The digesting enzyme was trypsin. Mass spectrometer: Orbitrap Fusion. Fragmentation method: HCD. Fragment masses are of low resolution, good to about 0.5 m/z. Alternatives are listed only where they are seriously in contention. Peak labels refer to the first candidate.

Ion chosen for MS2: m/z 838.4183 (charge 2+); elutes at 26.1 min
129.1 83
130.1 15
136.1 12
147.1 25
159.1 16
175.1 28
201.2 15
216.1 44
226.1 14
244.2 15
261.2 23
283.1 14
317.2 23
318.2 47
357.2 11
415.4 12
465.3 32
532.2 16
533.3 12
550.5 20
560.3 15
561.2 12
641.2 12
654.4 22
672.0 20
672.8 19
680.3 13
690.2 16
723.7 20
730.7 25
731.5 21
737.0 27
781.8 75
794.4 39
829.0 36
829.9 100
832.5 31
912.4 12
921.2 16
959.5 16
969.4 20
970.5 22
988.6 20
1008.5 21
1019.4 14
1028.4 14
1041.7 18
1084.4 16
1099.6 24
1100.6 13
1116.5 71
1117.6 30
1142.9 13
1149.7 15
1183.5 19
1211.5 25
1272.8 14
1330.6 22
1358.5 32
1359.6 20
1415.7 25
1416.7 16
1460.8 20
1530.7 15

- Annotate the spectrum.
  y_1+ 147.1, y_2+ 261.2, y_3+ 318.2, y_4+ 465.3, y_9+ 1019.4, y_10+ 1116.5, y_13+ 1460.8, b_2+ 216.1, b_3+ 317.2, b_5+ 560.3, b_9+ 969.4, b_11+ 1211.5, b_12+ 1358.5, b_13+ 1415.7, y_1-H2O+ 129.1, y_2-NH3+ 244.2, y_6-NH3+ 690.2, b_4-NH3+ 357.2, a_5+ 532.2, a_12+ 1330.6, y_12++ or b_12++ 680.3, prec-H2O++ 829.0, imm W 159.1, y_10+ iso1 1117.6, b_13+ iso1 1416.7

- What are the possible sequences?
  SQTGWPRGVNQFGNK 99%

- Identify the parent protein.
  Cleavage and polyadenylation specificity factor subunit 5 (Nudt21, Q9CQF3), residues 9 to 23.

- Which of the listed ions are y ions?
  y1, y2, y3, y4, y9, y10 and y13.

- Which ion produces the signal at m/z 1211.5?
  You are looking at b_11+ at m/z 1211.5, which corresponds to the first 11 residues (SQTGWPRGVNQ), charge 1+.

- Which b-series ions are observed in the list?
  b2, b3, b5, b9, b11, b12 and b13.